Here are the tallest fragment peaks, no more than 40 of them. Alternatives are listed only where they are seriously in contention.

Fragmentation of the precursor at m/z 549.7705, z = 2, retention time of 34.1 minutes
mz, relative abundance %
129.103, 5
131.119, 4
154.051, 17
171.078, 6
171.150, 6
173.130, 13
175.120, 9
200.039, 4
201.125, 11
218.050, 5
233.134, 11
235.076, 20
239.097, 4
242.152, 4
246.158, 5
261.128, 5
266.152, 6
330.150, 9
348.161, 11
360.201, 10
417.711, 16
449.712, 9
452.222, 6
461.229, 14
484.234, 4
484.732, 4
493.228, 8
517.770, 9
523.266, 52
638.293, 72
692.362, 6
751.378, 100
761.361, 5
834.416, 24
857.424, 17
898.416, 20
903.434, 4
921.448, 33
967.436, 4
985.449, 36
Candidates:
#1 ISM(+15.99)LDYNAR	99%
Mass error: +8.1 ppm
Explained intensity: 82%
Backbone bonds with an ion: 8 of 8
Source protein: Noelin-3 (OLFM3, Q96PB7)
Position in protein: 441-449
Protein's organism: Homo sapiens
Precursor neutral mass: 1097.526 Da
Fragment ions: [(173.130, "a2"), (175.120, "y1"), (201.125, "b2"), (233.134, "M(+15.99)L-CO internal"), (235.076, "SM(+15.99) internal"), (246.158, "y2"), (261.128, "M(+15.99)L internal"), (330.150, "b3-H2O"), (348.161, "b3"), (360.201, "y3"), (417.711, "y7-CH4SO^2"), (449.712, "y7^2"), (461.229, "y8-CH4SO^2"), (493.228, "y8^2"), (517.770, "p-CH4SO^2"), (523.266, "y4"), (638.293, "y5"), (751.378, "y6"), (834.416, "y7-CH4SO"), (898.416, "y7"), (921.448, "y8-CH4SO"), (967.436, "y8-H2O"), (985.449, "y8")]

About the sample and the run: Sample source (organism): Homo sapiens. MS2 fragmentation method: HCD.